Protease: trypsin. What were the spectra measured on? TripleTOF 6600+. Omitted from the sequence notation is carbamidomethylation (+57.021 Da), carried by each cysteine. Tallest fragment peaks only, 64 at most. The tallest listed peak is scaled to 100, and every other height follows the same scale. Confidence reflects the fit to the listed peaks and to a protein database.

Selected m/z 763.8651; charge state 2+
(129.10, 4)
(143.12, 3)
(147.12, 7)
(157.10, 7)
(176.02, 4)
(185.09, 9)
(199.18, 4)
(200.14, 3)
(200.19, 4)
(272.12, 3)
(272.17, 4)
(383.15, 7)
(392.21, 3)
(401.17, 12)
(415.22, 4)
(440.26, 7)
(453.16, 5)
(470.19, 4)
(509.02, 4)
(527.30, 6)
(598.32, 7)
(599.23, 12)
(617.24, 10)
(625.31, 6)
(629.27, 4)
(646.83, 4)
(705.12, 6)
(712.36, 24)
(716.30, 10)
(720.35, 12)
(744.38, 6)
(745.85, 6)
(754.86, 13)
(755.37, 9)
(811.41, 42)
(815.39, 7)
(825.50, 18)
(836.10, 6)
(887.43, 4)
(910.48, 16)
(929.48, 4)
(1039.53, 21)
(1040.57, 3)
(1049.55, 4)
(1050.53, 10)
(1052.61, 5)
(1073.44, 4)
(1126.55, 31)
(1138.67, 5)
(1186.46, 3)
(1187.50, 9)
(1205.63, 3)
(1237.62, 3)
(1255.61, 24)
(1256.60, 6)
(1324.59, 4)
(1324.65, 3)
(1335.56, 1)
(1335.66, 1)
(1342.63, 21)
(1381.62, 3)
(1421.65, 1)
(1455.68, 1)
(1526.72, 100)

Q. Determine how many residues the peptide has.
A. Its length is 14 residues.

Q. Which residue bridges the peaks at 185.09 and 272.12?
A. The gap amounts to 87.03; the matching residue is serine (S) at residue mass 87.03.

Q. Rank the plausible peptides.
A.
* SPSESEVVSYDSLK (confidence 99%)

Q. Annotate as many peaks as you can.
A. {"625.31": "y5", "712.36": "y6", "811.41": "y7", "910.48": "y8", "1039.53": "y9", "1126.55": "y10", "1255.61": "y11", "1342.63": "y12", "720.35": "y13^2", "185.09": "b2", "272.12": "b3", "401.17": "b4", "617.24": "b6", "716.30": "b7", "815.39": "b8", "129.10": "y1-H2O", "1237.62": "y11-H2O", "383.15": "b4-H2O", "470.19": "b5-H2O", "599.23": "b6-H2O", "157.10": "a2", "754.86": "prec-H2O^2", "1526.72": "prec", "415.22": "int(SEVV)"}

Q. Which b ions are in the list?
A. b2, b3, b4, b6, b7 and b8.

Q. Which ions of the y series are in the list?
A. y5, y6, y7, y8, y9, y10, y11, y12 and y13.

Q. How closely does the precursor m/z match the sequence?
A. The calculated m/z comes out at 763.8647, for an error of +0.6 ppm.

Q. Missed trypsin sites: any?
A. No.